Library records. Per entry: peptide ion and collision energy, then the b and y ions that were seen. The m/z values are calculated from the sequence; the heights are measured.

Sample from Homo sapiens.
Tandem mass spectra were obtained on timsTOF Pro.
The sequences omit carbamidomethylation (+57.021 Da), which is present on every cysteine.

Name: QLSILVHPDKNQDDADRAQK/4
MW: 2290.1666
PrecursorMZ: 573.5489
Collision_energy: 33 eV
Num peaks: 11
442.266 339 b4
502.310 495 y4
617.337 917 y5
688.374 742 y6
702.329 999 y12++
750.856 935 y13++
803.401 632 y7
819.385 907 y14++
918.428 641 y8
925.461 623 y16++
1046.486 82 y9

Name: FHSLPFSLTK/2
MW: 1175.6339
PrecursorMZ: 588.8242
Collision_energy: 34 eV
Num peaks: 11
248.160 585 y2
285.135 999 b2
361.245 795 y3
372.167 486 b3
448.277 105 y4
485.251 127 b4
582.303 132 b5
595.345 403 y5
692.398 248 y6
805.482 403 y7
892.514 265 y8

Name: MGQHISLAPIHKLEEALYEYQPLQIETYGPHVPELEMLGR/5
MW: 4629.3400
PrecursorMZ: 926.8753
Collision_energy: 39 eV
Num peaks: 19
567.271 291 b5
639.337 755 y11++
654.303 401 b6
778.424 483 b14++
838.424 139 b8
864.425 425 y15++
920.967 387 y16++
935.477 163 b9
944.487 215 y8
984.996 215 y17++
1041.538 100 y18++
1048.561 344 b10
1081.059 478 b19++
1090.064 999 y19++
1154.094 435 y20++
1162.591 306 b20++
1226.620 225 b21++
1235.625 191 y21++
1277.667 53 y11

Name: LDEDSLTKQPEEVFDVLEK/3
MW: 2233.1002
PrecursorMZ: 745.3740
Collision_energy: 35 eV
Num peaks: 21
473.188 301 b4
488.308 474 y4
602.808 999 y10++
603.335 930 y5
673.304 379 b6
693.325 637 b12++
750.403 465 y6
774.352 456 b7
781.409 551 y13++
837.951 792 y14++
849.472 637 y7
881.467 792 y15++
938.981 431 y16++
978.514 491 y8
1003.502 594 y17++
1030.505 224 b9
1061.015 689 y18++
1107.557 293 y9
1204.610 672 y10
1332.668 810 y11
1385.643 586 b12

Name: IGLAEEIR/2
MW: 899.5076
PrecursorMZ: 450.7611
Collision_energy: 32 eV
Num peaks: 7
288.203 951 y2
417.246 413 y3
546.288 557 y4
613.319 778 b6
617.325 797 y5
730.409 250 y6
787.431 999 y7

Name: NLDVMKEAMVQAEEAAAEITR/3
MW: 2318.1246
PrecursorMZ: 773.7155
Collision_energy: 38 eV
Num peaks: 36
228.134 231 b2
343.161 207 b3
389.251 382 y3
442.230 258 b4
451.226 166 b8++
495.249 191 y9++
516.746 20 b9++
518.293 557 y4
566.280 182 b10++
573.270 164 b5
589.330 375 y5
594.796 159 y11++
630.310 180 b11++
660.367 999 y6
665.828 359 b12++
701.365 177 b6
730.350 290 b13++
731.405 611 y7
794.871 110 b14++
830.389 159 b15++
830.408 245 b7
860.447 846 y8
873.938 157 y16++
901.427 88 b17++
901.445 164 b8
939.458 85 y17++
988.993 150 y18++
989.490 653 y9
1032.485 256 b9
1046.506 229 y19++
1060.527 456 y10
1131.554 207 b10
1188.585 72 y11
1259.612 137 b11
1287.654 63 y12
1459.692 103 b13

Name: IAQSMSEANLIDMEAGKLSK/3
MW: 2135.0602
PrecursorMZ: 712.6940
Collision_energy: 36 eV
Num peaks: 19
313.187 915 b3
347.229 707 y3
400.219 407 b4
489.750 768 y9++
532.345 730 y5
546.292 761 y10++
603.382 938 y6
695.374 207 y13++
732.425 461 y7
803.411 999 y15++
863.466 169 y8
868.932 415 y16++
895.427 415 b17++
912.448 599 y17++
932.414 269 b9
978.492 492 y9
1091.577 577 y10
1204.661 369 y11
1273.609 815 b12